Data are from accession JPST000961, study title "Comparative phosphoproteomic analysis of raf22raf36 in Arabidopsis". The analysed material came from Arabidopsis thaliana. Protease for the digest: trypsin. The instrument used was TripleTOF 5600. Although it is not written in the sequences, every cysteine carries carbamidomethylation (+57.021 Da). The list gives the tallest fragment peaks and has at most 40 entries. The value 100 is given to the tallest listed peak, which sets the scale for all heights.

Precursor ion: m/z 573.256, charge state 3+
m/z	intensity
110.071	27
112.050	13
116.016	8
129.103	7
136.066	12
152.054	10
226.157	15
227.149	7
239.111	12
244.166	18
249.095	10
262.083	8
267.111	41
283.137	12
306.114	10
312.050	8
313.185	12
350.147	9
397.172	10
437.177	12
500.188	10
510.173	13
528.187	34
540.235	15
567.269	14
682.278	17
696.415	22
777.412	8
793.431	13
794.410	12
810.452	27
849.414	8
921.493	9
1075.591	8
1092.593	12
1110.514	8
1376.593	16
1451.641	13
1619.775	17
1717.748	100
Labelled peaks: 244.166 y2 +PK | 567.269 y4 +RS(+79.97) | 1451.641 y13 | 267.111 b2 +HE | 528.187 b4 +TC | 129.103 y1-H2O | 226.157 y2-H2O | 313.185 y3-H3PO4 | 696.415 y7-H3PO4 | 810.452 y8-H3PO4 | 1092.593 y11-H3PO4 | 249.095 b2-H2O | 350.147 b3-H2O | 510.173 b4-H2O | 1376.593 b13-H3PO4 | 239.111 a2 | 1717.748 precursor | 262.083 internal TC | 110.071 imm(H)
Peptide call: HETCPGQNGGIRS(+79.97)PK (99%)
Modifications: phosphorylation on S13; Molecular formula: C66H109N24O26PS; Calculated monoisotopic mass: 1716.7403 Da; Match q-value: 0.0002; Order not fixed by the main ion series: H1-E2, T3-C4, P5-I11, R12-S13, P14-K15